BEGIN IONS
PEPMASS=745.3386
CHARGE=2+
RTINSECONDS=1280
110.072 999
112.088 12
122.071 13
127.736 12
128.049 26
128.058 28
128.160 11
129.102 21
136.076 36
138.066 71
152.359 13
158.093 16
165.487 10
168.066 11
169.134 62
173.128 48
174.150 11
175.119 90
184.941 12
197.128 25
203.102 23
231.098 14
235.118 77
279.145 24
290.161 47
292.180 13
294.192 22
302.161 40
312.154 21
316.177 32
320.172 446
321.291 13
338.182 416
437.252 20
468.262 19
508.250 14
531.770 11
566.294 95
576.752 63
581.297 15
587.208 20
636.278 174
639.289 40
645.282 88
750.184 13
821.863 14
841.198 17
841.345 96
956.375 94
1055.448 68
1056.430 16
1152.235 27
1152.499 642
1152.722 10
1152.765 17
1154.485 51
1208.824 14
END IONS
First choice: SLHPVDC[+57.0215]DEVYR (prob. 99%)
Theoretical neutral mass: 1488.6667 Da | Precursor mass error: -2.7 ppm | Bonds covered: 9 of 11 | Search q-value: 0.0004 | Order taken from the database: S1-L2, C7-D8
Annotated peaks: 110.072 immonium H, 112.088 immonium R-NH3, 136.076 immonium Y, 158.093 y1-NH3, 169.134 PV-CO internal, 173.128 a2, 175.119 y1, 197.128 PV internal, 235.118 HP internal, 312.154 PVD internal, 320.172 b3-H2O, 338.182 b3, 437.252 y3, 566.294 y4, 576.752 b10^2+, 636.278 y10-H2O^2+, 645.282 y10^2+, 841.345 y6, 956.375 y7, 1055.448 y8, 1152.499 b10

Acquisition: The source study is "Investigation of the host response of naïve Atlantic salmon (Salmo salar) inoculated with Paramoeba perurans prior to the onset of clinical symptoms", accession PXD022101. In terms of species, the sample is from Salmo salar. Sample details: material: blood serum. The protease here was trypsin. Run on Q Exactive, fragmented with HCD.